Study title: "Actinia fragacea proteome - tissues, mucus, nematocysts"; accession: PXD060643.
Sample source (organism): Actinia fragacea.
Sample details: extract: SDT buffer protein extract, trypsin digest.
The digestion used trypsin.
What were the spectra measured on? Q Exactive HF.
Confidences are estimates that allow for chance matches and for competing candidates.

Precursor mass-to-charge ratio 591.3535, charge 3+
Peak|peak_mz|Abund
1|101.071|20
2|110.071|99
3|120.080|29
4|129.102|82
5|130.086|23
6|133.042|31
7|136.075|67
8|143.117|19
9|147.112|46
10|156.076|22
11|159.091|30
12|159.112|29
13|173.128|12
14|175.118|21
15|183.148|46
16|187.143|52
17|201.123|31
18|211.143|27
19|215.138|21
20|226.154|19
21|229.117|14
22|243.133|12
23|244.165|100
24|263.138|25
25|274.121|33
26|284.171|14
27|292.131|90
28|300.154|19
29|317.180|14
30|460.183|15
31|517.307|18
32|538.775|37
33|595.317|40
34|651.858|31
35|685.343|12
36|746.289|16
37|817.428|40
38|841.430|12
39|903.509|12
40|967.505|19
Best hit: KDINAQAPTHLLIIPK
Assignment confidence: likely, 80%
Not ruled out: none close
Observed mass: 1771.039 Da
Annotation: 244.165: y2 | 110.071: immonium H | 129.102: y1-H2O | 147.112: y1 | 595.317: b11^2 | 538.775: b10^2 | 651.858: b12^2 | 263.138: b5-NH3^2 | 130.086: y1-NH3 | 101.071: immonium Q | 226.154: y2-H2O